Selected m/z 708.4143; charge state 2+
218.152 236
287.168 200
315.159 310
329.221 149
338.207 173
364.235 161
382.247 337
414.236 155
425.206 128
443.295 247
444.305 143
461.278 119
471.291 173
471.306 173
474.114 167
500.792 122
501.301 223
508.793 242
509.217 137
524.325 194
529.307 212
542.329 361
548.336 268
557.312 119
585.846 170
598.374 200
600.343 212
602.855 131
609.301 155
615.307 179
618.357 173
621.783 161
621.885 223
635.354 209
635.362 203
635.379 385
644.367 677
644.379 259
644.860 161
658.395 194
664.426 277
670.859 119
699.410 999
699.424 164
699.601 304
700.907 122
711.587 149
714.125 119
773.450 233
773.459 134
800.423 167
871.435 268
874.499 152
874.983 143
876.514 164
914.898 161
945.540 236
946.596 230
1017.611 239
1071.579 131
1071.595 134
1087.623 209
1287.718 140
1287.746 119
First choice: KSLAAATGKQELAK
Estimated confidence: 99%
Alternatives: none found
PTMs: none
Formula: C61H110N18O20
Error: -0.2 ppm
Share of listed intensity explained: 35%
Cleavages seen: 8 of 13
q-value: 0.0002
Identified fragments: y2 (218.152) | y7 (773.450) | y8 (874.499) | y9 (945.540) | y10++ (508.793) | y11 (1087.623) | y13 (1287.718) | y13++ (644.367) | b3 (329.221) | b5 (471.291) | b6 (542.329) | b13++ (635.362) | b4-H2O (382.247) | b6-H2O (524.325) | a5 (443.295) | precursor-H2O++ (699.410)

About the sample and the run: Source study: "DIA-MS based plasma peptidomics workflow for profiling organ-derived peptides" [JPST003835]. The sample was sourced from Mus musculus. The sample: material: pancreas; extract: endogenous peptide extract. Sample preparation did not include digestion with a protease. The experiment used timsTOF HT as its mass spectrometer.